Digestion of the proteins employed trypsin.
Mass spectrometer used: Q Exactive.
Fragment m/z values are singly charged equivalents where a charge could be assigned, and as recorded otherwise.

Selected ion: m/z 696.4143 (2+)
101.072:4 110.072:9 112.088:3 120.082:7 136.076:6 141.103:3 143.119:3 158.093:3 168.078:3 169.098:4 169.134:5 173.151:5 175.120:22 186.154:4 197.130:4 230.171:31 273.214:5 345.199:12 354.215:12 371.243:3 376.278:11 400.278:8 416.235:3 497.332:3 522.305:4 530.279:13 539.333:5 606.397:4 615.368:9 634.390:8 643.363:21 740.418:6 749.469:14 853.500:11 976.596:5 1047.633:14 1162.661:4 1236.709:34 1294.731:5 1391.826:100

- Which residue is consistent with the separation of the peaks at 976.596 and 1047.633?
  Difference 71.037, in line with alanine (A) (residue mass 71.037).

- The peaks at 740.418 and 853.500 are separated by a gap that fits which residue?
  The distance between the peaks is 113.082, which fits the residue mass of leucine or isoleucine (L/I), 113.084.

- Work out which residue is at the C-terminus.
  Arginine, i.e. R.

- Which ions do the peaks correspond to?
  112.088: imm. R-NH3; 158.093: y(1)-NH3; 175.120: y(1); 230.171: intact tag; 345.199: b(1); 354.215: y(3)-NH3; 371.243: y(3); 416.235: b(2); 522.305: y(5)-NH3; 530.279: b(4); 539.333: y(5); 615.368: a(5); 643.363: b(5); 740.418: b(6); 749.469: y(7); 853.500: b(7); 976.596: y(10); 1047.633: y(11); 1391.826: precursor

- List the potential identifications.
  [+229.1629]-DAGGIPLPAPVR
Confidence: high

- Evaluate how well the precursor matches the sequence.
  By calculation the m/z is 696.4140, which means an error of +0.4 ppm.

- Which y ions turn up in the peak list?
  y1, y3, y5, y7, y10 and y11.

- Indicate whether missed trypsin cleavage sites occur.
  Count: 0.

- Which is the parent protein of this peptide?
  3-demethoxyubiquinol 3-hydroxylase (coq7, Q0K6L4), residues 179 to 190.